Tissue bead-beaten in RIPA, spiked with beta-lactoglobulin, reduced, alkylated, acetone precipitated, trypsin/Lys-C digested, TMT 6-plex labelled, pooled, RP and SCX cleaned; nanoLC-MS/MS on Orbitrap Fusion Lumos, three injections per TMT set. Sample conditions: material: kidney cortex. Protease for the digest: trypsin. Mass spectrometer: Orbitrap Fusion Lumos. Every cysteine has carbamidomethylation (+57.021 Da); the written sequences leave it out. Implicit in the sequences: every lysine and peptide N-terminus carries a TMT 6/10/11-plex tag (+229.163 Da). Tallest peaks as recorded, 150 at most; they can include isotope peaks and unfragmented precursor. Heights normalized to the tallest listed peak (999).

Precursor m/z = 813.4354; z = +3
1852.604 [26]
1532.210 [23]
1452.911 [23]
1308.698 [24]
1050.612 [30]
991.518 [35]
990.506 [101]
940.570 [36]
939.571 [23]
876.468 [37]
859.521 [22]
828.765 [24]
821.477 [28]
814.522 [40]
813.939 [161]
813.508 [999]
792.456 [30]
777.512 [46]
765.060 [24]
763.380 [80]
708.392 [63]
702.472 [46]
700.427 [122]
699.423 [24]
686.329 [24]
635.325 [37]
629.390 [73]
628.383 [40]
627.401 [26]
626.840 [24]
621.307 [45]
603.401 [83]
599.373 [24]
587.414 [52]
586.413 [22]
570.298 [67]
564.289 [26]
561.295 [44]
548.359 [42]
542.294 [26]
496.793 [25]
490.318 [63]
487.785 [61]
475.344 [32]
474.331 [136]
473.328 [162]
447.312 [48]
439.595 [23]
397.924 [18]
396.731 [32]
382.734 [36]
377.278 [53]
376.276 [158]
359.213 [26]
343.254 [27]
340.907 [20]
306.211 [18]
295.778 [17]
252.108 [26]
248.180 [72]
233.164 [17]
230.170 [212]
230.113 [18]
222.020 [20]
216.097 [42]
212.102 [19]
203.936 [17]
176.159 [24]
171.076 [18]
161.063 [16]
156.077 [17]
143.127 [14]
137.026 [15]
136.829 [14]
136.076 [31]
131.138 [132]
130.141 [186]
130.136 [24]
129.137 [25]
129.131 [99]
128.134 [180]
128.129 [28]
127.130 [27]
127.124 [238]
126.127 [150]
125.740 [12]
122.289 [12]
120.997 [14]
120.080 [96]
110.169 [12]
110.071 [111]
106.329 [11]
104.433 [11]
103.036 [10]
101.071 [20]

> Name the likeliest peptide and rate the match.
{"EFEQLNHNFSNFVLNK": 0.99}

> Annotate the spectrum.
y1 376.276, y2 490.318, y3 603.401, y4 702.472, y7 1050.612, b1 359.213, b3 635.325, b4 763.380, b5 876.468, b6 990.506, b7++ 564.289, b8++ 621.307, b9-NH3++ 686.329, imm(Q) 101.071, imm(H) 110.071, imm(F) 120.080, tag ion 230.170, reporter ion 126.127, reporter ion 127.124, reporter ion 127.130, reporter ion 128.129, reporter ion 128.134, reporter ion 129.131, reporter ion 129.137, reporter ion 130.136, reporter ion 130.141, reporter ion 131.138, y1 M+1 377.278, b6 M+1 991.518

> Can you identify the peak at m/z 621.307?
The peak at m/z 621.307 comes from b8++, that is, the first 8 residues (EFEQLNHN), charge 2+.

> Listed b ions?
b1, b3, b4, b5, b6, b7 and b8.